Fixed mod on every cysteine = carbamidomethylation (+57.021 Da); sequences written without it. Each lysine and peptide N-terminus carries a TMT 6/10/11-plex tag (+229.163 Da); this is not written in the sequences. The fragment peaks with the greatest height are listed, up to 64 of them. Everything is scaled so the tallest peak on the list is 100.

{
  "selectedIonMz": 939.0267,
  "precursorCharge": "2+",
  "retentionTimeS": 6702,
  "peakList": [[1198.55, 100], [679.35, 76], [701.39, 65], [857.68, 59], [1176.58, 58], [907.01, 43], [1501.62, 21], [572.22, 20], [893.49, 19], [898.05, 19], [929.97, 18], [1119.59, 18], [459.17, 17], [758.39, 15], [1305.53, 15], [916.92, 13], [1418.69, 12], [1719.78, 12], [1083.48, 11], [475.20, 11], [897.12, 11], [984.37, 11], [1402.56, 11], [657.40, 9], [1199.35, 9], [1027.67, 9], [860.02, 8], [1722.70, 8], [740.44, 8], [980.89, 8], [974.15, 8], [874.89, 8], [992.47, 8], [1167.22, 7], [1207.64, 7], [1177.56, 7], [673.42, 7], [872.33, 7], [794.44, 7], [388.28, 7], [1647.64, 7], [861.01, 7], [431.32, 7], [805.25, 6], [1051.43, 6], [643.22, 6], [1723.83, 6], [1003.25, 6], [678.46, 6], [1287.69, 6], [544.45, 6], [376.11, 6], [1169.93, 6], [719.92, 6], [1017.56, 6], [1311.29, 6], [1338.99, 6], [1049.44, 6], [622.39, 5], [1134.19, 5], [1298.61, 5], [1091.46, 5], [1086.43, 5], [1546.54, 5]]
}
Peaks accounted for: 376.11 y1 +K, 475.20 y2 +V, 622.39 y3 +F, 679.35 y4 +G, 794.44 y5 +D, 893.49 y6 +V, 1119.59 y8 +PE, 1176.58 y9 +G, 1305.53 y10 +E, 1418.69 y11 +L, 388.28 b2 +TG, 459.17 b3 +A, 572.22 b4 +L, 701.39 b5 +E, 758.39 b6 +G, 984.37 b8 +PE, 1083.48 b9 +V, 1198.55 b10 +D, 1402.56 b12 +GF, 1501.62 b13 +V, 1287.69 y10-H2O, 740.44 b6-H2O, 431.32 a3, 544.45 a4, 673.42 a5, 929.97 precursor-H2O++, 1177.56 y9 iso1
Proposed sequence: TGALEGPEVDGFVK - near certain, 99%
PTMs: only the fixed ones; Chemical formula: C79[13C]8H139N17[15N]2O26; Calculated mass: 1876.0348 Da; Matched intensity: 61%; Precursor neutral mass: 1876.039 Da; Order taken from the database: T1-G2, P7-E8

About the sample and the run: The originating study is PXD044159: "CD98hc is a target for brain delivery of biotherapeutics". In terms of species, the sample is from Homo sapiens. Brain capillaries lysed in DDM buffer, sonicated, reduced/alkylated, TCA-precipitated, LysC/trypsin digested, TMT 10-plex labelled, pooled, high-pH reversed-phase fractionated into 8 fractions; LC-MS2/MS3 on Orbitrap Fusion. The digesting enzyme was trypsin. The instrument was Orbitrap Fusion, and the fragmentation method was CID. Fragments were measured at unit resolution, so match them within 0.5 m/z.